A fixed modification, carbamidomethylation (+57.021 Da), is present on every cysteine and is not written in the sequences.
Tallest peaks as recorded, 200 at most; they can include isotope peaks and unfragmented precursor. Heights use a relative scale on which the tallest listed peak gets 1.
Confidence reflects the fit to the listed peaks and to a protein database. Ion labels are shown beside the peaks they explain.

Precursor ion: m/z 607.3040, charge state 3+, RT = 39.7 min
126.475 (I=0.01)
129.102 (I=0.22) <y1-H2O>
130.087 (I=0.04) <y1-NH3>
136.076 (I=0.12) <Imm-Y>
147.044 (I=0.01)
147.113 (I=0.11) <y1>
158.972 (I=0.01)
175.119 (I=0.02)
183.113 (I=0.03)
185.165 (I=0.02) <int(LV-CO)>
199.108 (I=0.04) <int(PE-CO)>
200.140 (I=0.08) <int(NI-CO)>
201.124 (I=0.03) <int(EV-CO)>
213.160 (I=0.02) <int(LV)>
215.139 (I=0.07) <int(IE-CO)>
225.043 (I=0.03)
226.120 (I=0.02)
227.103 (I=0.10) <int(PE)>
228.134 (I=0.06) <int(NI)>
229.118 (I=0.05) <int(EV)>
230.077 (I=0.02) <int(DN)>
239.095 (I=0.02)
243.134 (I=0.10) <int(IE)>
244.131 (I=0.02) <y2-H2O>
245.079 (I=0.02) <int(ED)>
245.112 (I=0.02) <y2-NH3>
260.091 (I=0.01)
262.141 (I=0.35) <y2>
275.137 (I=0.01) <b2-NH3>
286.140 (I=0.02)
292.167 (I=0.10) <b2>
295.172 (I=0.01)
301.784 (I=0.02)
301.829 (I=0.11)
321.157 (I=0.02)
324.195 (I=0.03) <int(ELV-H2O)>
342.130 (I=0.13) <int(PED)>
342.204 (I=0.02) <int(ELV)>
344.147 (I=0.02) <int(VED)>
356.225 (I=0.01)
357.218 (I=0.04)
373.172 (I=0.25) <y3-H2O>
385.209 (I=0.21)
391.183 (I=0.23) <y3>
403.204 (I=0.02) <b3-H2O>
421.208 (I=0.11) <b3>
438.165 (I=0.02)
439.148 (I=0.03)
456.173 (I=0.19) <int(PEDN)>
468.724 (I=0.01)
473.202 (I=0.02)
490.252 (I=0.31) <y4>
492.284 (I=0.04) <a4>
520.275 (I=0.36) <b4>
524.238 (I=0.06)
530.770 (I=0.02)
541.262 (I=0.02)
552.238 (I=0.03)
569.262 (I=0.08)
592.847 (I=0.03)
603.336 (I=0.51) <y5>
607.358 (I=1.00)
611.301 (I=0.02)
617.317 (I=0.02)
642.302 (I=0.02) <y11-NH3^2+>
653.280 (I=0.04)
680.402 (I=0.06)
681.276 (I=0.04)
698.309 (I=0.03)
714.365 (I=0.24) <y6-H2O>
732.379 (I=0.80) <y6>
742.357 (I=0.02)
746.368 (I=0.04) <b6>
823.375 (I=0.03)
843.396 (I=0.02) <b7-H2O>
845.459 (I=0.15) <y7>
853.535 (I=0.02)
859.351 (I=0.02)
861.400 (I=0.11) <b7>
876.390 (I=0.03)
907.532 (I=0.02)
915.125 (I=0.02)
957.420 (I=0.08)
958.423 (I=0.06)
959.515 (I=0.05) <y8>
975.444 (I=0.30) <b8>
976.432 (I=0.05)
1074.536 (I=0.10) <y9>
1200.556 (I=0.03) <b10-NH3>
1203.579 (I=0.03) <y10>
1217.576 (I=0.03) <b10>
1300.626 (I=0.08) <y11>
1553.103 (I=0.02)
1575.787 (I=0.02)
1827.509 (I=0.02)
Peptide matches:
1. YKEVPEDNIELVEDK: very strong
Chemical formula: C80H126N18O30
Matched intensity: 70%
Bonds covered: 13 of 14
Species: Sordaria macrospora
Measured neutral mass: 1818.890 Da

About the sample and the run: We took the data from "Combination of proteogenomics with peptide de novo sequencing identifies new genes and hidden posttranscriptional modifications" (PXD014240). Material from Sordaria macrospora was analysed. Sample conditions: strain: R19027 (wild type); genotype: wild type; genome: PRJNA391581; material: mycelium; time: 7 days; medium: BMM liquid medium; method: trypsin digestion, pH 8. The proteins underwent trypsin digestion.